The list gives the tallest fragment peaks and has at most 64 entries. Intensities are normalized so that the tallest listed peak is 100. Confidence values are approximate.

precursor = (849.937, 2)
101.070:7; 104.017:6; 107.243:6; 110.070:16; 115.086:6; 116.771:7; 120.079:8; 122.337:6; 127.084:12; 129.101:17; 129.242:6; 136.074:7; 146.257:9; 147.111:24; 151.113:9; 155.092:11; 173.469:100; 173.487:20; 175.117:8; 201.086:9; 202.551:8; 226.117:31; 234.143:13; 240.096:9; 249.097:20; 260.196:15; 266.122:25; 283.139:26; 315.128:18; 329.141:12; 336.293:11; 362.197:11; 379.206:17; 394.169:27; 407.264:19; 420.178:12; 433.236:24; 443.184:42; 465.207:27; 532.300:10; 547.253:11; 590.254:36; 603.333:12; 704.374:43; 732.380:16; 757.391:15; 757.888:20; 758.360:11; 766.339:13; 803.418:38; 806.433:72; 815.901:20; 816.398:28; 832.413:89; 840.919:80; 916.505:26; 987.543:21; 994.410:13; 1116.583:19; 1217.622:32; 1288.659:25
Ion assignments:
147.111	y1
234.143	y2
362.197	y3
433.236	y4
532.300	y5
603.333	y6
732.380	y7
803.418	y8
916.505	y9
987.543	y10
1116.583	y11
1217.622	y12
1288.659	y13
757.391	y15^2+
283.139	b3
129.101	y1-H2O
394.169	b4-NH3
465.207	b5-NH3
766.339	b8-NH3
101.070	a1
840.919	prec-H2O^2+
757.888	y15^2+ iso1
Proposed peptide: QGPQATEAIAEAVAQSK - firm, 99%
Mods: none; Elemental formula: C71H119N21O27; Monoisotopic mass: 1697.8584 Da; Intensity explained: 38%; Measured neutral mass: 1697.859 Da

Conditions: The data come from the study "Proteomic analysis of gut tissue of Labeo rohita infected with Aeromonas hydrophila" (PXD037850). Taxonomy: Labeo rohita. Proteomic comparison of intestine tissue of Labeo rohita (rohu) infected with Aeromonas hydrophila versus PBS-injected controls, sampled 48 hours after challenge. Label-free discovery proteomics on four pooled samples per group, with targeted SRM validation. Recorded for this sample: material: intestine tissue; treatment: vehicle (PBS injection); time: 48 hours post infection. Peptides were produced with trypsin as the protease. Measured on Orbitrap Fusion (HCD).